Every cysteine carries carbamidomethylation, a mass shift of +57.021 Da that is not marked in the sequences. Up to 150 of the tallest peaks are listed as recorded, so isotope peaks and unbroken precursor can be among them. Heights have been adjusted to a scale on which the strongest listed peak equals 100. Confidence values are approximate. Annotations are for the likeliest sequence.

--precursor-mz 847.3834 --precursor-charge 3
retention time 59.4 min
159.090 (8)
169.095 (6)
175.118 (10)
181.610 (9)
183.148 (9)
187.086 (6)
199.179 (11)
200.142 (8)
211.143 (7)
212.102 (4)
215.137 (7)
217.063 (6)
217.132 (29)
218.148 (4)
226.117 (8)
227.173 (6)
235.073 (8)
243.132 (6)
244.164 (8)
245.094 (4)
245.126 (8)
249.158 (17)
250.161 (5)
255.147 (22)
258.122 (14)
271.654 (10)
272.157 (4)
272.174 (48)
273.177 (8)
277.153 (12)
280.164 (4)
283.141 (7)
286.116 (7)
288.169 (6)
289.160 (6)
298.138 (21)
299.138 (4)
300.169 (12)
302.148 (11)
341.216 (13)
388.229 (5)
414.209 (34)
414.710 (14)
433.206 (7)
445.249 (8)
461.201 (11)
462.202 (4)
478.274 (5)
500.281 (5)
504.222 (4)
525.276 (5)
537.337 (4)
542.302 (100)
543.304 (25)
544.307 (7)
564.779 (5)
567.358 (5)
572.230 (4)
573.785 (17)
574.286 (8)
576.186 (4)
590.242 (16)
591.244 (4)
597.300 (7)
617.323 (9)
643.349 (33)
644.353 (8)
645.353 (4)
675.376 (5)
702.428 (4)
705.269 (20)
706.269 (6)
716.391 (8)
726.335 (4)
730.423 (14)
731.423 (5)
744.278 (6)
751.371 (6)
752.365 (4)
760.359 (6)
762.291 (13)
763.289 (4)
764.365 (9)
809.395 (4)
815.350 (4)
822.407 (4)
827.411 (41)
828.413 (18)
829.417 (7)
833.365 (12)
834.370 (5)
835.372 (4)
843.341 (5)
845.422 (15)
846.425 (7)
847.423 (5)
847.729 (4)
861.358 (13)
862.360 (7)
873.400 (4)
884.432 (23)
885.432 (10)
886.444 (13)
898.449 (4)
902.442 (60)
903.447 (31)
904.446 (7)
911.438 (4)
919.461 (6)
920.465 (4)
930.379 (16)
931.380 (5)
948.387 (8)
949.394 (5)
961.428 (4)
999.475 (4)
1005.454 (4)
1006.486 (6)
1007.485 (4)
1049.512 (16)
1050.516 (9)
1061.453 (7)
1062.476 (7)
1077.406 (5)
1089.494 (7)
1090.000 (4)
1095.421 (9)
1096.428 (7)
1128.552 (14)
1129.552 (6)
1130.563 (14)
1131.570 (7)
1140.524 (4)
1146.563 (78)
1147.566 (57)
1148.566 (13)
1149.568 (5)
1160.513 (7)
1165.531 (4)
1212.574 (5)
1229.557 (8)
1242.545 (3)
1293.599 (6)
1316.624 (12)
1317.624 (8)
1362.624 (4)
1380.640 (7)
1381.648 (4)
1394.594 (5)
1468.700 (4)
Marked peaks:
m/z 175.118: y1 +R
m/z 289.160: y2 +N
m/z 388.229: y3 +V
m/z 445.249: y4 +G
m/z 542.302: y5 +P
m/z 271.654: y5^2+
m/z 643.349: y6 +T
m/z 845.422: y7 +W[+15.9949]
m/z 902.442: y8 +G
m/z 1049.512: y9 +F
m/z 1146.563: y10 +P
m/z 573.785: y10^2+
m/z 1293.599: y11 +M[+15.9949]
m/z 1380.640: y12 +S
m/z 300.169: b2 +WL
m/z 597.300: b5 +PAE
m/z 760.359: b6 +Y
m/z 1061.453: b9 +EDG
m/z 1160.513: b10 +V
m/z 1394.594: b12 +SM[+15.9949]
m/z 525.276: y5-NH3
m/z 827.411: y7-H2O
m/z 414.209: y7-H2O^2+
m/z 884.432: y8-H2O
m/z 1128.552: y10-H2O
m/z 564.779: y10-H2O^2+
m/z 1316.624: y12-CH4SO
m/z 1362.624: y12-H2O
m/z 272.174: a2
m/z 169.095: internal PA
m/z 183.148: internal LP-CO
m/z 211.143: internal LP
m/z 217.063: internal SM[+15.9949]-H2O
m/z 217.132: internal PF-CO
m/z 235.073: internal SM[+15.9949]
m/z 245.094: internal M[+15.9949]P
m/z 245.126: internal PF
m/z 298.138: internal PAE
m/z 302.148: internal PFG
m/z 461.201: internal PAEY
m/z 504.222: internal PFGW[+15.9949]
m/z 590.242: internal PAEYE
m/z 705.269: internal PAEYED
m/z 159.090: imm W
m/z 272.157: y5^2+ isotope
m/z 273.177: a2 isotope
m/z 299.138: internal PAE isotope
m/z 414.710: y7-H2O^2+ isotope
m/z 462.202: internal PAEY isotope
m/z 543.304: y5 isotope
m/z 544.307: y5 2nd isotope
m/z 574.286: y10^2+ isotope
m/z 591.244: internal PAEYE isotope
m/z 644.353: y6 isotope
m/z 645.353: y6 2nd isotope
m/z 706.269: internal PAEYED isotope
m/z 828.413: y7-H2O isotope
m/z 829.417: y7-H2O 2nd isotope
m/z 846.425: y7 isotope
m/z 847.423: y7 2nd isotope
m/z 885.432: y8-H2O isotope
m/z 903.447: y8 isotope
m/z 904.446: y8 2nd isotope
m/z 1050.516: y9 isotope
m/z 1129.552: y10-H2O isotope
m/z 1147.566: y10 isotope
m/z 1148.566: y10 2nd isotope
m/z 1149.568: y10 3rd isotope
m/z 1317.624: y12-CH4SO isotope
m/z 1381.648: y12 isotope
Leading candidate: WLPAEYEDGVSM[+15.9949]PFGW[+15.9949]TPGVNR
Confidence: highly likely, 90%
PTMs: oxidation on M12 and oxidation on W16 | Formula: C116H162N28O35S | Calculated mass: 2539.1478 Da | Share of listed intensity explained: 66% | Taxon: Mus musculus | Measured neutral mass: 2539.128 Da | Order taken from the database: W1-L2, P3-E5, E7-G9

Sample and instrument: Origin (species): Mus musculus. Experimental condition: material: neutrophils; treatment: fMLP; bait GST-Rac1-G15A; extract: GST-Rac1-G15A pull-down, high-pH reversed-phase fractions. The protein sample was treated with trypsin for digestion. Spectra were acquired by HCD fragmentation; the instrument was Orbitrap Fusion Lumos.